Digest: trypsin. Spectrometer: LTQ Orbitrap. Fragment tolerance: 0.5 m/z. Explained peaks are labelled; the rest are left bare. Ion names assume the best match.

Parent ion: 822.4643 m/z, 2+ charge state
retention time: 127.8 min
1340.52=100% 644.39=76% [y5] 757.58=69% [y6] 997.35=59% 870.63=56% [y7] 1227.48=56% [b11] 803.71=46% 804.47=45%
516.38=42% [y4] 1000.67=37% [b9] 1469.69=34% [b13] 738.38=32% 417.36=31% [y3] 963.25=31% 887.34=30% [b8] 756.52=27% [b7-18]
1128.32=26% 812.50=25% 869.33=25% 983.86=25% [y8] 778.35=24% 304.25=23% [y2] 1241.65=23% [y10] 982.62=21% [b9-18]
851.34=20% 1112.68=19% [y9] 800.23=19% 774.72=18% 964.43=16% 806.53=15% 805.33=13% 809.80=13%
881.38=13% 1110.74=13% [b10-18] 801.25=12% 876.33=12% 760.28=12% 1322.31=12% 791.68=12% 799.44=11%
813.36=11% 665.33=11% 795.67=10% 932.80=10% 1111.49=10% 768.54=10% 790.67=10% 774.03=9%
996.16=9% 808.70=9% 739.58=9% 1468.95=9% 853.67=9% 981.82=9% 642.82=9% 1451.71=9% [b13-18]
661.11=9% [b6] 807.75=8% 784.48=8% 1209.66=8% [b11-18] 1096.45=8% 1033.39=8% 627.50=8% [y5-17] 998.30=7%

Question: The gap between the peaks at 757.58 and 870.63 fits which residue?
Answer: The step is 113.05; leucine or isoleucine (L/I) has residue mass 113.08 and matches it.

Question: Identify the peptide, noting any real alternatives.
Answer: TSTIEEIIIQVIER
ID confidence: 99%

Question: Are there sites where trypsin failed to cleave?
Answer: Missed sites: 0.

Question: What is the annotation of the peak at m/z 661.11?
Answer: That's b6 at m/z 661.11, in other words the first 6 residues (TSTIEE), charge 1+.

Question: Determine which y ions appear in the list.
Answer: y2, y3, y4, y5, y6, y7, y8, y9 and y10.